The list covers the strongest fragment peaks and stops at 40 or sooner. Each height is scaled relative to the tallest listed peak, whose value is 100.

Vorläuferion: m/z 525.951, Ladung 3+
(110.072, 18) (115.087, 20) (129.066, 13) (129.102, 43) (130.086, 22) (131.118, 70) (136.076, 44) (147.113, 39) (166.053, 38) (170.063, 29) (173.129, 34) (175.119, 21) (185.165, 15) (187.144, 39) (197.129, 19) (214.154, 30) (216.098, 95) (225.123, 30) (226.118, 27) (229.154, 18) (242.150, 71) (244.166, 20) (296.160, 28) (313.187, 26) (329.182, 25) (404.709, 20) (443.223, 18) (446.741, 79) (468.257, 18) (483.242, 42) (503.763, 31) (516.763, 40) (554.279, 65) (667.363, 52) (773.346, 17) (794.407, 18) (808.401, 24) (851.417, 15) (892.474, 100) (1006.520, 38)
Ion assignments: 175.119 [y1], 483.242 [y5], 554.279 [y6], 667.363 [y7], 892.474 [y9], 446.741 [y9++], 1006.520 [y10], 503.763 [y10++], 242.150 [b2], 329.182 [b3], 225.123 [b2-NH3], 214.154 [a2], 129.066 [internal AG], 216.098 [internal QS], 226.118 [internal PQ], 313.187 [internal QLA], 443.223 [internal SQIN], 110.072 [imm. H]
Plausible peptides: {"LQSQINPQLAGHGGR": "very high, 99%"}
Mods: none | Formula: C66H110N24O21 | Share of listed intensity explained: 55% | Bonds covered: 8 of 14 | Measured neutral mass: 1574.831 Da | Peptide ends: one end was not made by the enzyme | Stretches of unproven order: L1-Q2, Q4-I5, P7-Q8, G11-G14

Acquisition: The digesting enzyme was trypsin. The instrument in this experiment was Q Exactive.